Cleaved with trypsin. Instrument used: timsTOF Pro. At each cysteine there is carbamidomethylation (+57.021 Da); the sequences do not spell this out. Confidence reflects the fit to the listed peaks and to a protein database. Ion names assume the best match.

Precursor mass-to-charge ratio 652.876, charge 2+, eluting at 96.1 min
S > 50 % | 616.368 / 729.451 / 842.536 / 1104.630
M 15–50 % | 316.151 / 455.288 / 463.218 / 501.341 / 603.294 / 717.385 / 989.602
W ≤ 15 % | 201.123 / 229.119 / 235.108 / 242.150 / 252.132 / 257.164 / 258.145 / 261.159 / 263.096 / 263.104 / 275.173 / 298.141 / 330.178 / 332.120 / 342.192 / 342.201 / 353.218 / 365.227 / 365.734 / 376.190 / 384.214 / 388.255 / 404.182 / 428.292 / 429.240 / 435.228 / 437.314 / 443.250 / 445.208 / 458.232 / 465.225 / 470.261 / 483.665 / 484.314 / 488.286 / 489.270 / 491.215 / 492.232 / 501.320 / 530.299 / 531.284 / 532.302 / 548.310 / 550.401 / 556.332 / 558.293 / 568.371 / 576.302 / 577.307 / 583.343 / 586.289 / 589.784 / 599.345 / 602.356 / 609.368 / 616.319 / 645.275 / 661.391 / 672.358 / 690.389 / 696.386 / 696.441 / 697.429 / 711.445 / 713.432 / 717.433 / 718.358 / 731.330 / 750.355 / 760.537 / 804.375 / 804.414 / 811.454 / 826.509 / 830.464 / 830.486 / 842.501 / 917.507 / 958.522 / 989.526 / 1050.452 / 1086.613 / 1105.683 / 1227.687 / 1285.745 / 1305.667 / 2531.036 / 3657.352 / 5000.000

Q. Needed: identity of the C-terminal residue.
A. Lysine (K).

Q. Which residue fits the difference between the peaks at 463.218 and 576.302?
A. The match is leucine or isoleucine (L/I): gap 113.084, residue mass 113.084.

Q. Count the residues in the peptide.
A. 11 residues in total.

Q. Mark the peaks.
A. y2 +QK 275.173; y3 +L 388.255; y4 +L 501.341; y5 +D 616.368; y6 +I 729.451; y6^2 365.227; y7 +L 842.536; y8 +F 989.602; y9 +D 1104.630; b2 +SL 201.123; b3 +D 316.151; b4 +F 463.218; b5 +L 576.302; b7 +ID 804.414; b8 +L 917.507; y2-NH3 258.145; y4-NH3 484.314; y5-NH3 599.345; y6-H2O 711.445; y9-H2O 1086.613; b3-H2O 298.141; b4-H2O 445.208; b5-H2O 558.293; a4 435.228; a5 548.310; int. LD 229.119; int. DF-CO 235.108; int. LQ 242.150; int. FL 261.159; int. DF 263.104; int. LID 342.201; int. LDF 376.190; int. LIDL 455.288; int. DLLQ 470.261; int. LDFL 489.270

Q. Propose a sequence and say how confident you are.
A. SLDFLIDLLQK
How sure: firm
Next best: none

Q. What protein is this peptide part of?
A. Dynactin subunit 1 (EDS130_LOCUS23644, A0A814U5M9, Adineta ricciae), residues 696 to 706 (other genes whose proteins hold it: 10).

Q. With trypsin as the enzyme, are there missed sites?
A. Zero.